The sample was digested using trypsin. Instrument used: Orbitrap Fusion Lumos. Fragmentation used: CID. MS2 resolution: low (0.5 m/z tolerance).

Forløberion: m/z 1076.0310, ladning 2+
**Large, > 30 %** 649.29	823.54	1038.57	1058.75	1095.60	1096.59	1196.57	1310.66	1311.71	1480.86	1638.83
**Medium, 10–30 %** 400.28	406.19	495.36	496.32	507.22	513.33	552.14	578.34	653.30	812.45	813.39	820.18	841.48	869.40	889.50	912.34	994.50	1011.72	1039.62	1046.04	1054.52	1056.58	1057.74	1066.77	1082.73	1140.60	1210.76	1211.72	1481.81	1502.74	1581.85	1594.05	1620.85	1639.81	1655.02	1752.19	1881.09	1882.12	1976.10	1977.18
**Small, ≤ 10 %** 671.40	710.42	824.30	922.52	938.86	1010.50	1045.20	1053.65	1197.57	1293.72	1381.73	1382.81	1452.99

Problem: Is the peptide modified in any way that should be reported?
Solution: Yes. What should be reported: carbamidomethylation on C21.

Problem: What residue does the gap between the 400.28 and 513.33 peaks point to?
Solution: A gap of 113.05 fits leucine or isoleucine (L/I), residue mass 113.08.

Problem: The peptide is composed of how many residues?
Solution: Its length is 22 residues.

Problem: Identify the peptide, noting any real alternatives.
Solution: LGGTAIGTGINTPEGYAATAC[Carbamidomethyl]R [near certain, 99%]

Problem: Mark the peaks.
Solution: 406.19 y3; 507.22 y4; 578.34 y5; 649.29 y6; 812.45 y7; 869.40 y8; 1095.60 y10; 1196.57 y11; 1310.66 y12; 1480.86 y14; 1581.85 y15; 1638.83 y16; 820.18 y16++; 400.28 b5; 513.33 b6; 671.40 b8; 841.48 b10; 1056.58 b12; 1502.74 b16; 1620.85 y16-H2O; 495.36 b6-H2O; 710.42 b9-H2O; 823.54 b10-H2O; 1038.57 b12-H2O; 1057.74 b12 M+1; 1096.59 y10 M+1; 1197.57 y11 M+1; 1311.71 y12 M+1; 1481.81 y14 M+1; 1639.81 y16 M+1

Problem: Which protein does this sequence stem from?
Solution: Aspartate ammonia-lyase (aspA, U1EXG3), residues 141 to 162.

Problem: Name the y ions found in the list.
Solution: y3, y4, y5, y6, y7, y8, y10, y11, y12, y14, y15 and y16.